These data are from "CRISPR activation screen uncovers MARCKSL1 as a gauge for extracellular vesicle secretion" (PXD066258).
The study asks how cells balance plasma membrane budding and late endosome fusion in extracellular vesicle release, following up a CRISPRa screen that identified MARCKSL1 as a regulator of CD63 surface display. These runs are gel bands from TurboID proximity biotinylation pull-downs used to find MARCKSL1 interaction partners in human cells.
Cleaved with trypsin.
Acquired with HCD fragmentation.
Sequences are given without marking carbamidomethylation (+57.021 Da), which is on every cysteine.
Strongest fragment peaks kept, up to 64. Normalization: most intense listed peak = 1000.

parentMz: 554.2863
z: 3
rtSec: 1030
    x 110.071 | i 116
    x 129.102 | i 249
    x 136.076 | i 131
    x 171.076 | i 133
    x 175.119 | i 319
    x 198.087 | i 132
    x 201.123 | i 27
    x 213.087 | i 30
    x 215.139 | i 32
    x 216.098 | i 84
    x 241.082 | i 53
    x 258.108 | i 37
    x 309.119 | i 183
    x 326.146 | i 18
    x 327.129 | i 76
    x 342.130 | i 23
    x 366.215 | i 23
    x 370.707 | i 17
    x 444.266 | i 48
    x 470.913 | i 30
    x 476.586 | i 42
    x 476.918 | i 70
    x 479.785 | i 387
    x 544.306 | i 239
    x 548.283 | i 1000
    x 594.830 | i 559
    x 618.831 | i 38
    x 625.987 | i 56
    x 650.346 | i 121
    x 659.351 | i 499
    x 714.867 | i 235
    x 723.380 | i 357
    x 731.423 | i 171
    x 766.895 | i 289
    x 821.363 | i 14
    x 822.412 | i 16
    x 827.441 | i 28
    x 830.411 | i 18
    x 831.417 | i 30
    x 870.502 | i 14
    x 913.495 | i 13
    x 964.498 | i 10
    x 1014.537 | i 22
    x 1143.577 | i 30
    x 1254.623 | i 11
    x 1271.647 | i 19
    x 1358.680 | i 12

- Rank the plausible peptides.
  QSQETEARPSIMKR (high, 99%)

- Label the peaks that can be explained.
  175.119 (y1); 198.087 (b2-18); 201.123 (int. SI); 216.098 (b2); 258.108 (int. QE); 326.146 (b3-18); 327.129 (b3-17); 366.215 (y6^2); 444.266 (y7^2); 479.785 (y8^2); 544.306 (y9^2); 548.283 (parent-18^3); 594.830 (y10^2); 650.346 (y11-18^2); 659.351 (y11^2); 714.867 (y12-17^2); 723.380 (y12^2); 731.423 (y6); 766.895 (y13^2); 870.502 (y7-17)

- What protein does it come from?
  Zinc finger protein 638 (ZNF638, Q14966), residues 1489 to 1502.

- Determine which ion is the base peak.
  The peak at m/z 548.283 belongs to parent-18^3, i.e. the whole peptide after loss of water.